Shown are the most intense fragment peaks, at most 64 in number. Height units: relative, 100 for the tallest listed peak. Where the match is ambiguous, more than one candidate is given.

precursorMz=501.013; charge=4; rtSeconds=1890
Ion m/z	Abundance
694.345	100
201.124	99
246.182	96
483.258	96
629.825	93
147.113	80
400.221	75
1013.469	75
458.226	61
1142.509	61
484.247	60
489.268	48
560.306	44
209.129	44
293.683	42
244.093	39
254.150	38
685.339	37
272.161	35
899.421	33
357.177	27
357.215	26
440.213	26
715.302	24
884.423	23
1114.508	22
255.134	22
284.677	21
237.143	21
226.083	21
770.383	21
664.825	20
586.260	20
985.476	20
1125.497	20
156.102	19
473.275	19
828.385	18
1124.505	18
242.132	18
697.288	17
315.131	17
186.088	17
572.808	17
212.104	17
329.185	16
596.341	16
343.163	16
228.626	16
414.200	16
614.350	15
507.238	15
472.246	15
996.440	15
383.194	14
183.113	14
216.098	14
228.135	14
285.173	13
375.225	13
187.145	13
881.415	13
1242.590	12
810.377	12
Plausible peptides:
1. AK(lac)QTLENERGELANEVK [0.75]
Neutral mass: 2000.023 Da
Assignments: 694.345: y12^2, 246.182: y2, 483.258: b4-H2O, 629.825: y11^2, 147.113: y1, 400.221: b3, 458.226: TLEN internal, 484.247: b4-NH3, 489.268: y4, 560.306: y5, 244.093: EN internal, 254.150: b2-H2O, 685.339: y12-H2O^2, 272.161: b2, 357.177: LEN internal, 357.215: y3-H2O, 255.134: b2-NH3, 226.083: EN-H2O internal, 664.825: b11^2, 242.132: b4-H2O^2, 315.131: ANE internal, 186.088: AN internal, 572.808: y10^2, 329.185: K(lac)Q internal, 596.341: b5-H2O, 343.163: NEV internal, 414.200: ANEV internal, 614.350: b5, 472.246: y4-NH3, 383.194: b3-NH3, 216.098: EN-CO internal, 375.225: y3

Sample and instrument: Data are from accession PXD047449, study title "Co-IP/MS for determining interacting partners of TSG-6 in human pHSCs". Material from Homo sapiens was analysed. Digestion of the proteins employed trypsin. Spectra were acquired by HCD fragmentation; the instrument was Orbitrap Fusion.